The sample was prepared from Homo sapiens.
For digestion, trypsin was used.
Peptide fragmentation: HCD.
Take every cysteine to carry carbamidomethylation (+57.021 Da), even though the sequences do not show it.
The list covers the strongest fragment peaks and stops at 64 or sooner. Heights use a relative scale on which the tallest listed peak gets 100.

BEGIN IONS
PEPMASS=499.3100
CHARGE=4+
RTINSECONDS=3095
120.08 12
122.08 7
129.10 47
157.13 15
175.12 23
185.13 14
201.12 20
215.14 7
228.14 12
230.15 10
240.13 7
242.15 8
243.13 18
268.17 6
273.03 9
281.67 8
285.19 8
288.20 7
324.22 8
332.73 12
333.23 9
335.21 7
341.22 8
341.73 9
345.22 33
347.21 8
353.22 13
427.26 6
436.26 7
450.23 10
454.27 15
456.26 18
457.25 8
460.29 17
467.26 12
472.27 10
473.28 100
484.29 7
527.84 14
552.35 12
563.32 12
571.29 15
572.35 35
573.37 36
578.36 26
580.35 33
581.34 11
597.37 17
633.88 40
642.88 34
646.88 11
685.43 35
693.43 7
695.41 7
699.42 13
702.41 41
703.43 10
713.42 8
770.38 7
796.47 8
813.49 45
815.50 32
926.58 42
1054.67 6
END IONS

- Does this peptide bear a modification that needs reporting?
  No reportable modification.

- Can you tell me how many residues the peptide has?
  Its length is 17 residues.

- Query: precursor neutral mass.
  1993.211 Da, calculated as (m/z − 1.00728) × 4.

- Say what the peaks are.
  - 175.12: y1 +R
- 288.20: y2 +I
- 345.22: y3 +G
- 473.28: y4 +Q
- 572.35: y5 +V
- 685.43: y6 +L
- 813.49: y7 +Q
- 926.58: y8 +L
- 1054.67: y9 +K
- 527.84: y9 2+
- 578.36: y10 2+ +T
- 642.88: y11 2+ +E
- 699.42: y12 2+ +L
- 484.29: b4
- 597.37: b5 +L
- 456.26: y4-NH3
- 796.47: y7-NH3
- 633.88: y11-H2O 2+
- 240.13: b2-NH3
- 120.08: b2-H2O 2+
- 353.22: b3-NH3
- 467.26: b4-NH3
- 580.35: b5-NH3
- 693.43: b6-NH3
- 646.88: b11-NH3 2+
- 703.43: b12-NH3 2+
- 215.14: internal-LE-CO
- 228.14: internal-LN
- 230.15: internal-TK
- 242.15: internal-LQ
- 243.13: internal-LE
- 341.22: internal-LNL
- 472.27: internal-LETK

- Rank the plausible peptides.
  QKLNLLETKLQLVQGIR
Match probability: 90%
Close rivals: -

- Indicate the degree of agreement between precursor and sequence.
  Theory gives m/z 499.3085; the error is then +3.1 ppm.

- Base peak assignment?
  Assignment for m/z 473.28: y4, i.e. the last 4 residues (QGIR), charge 1+.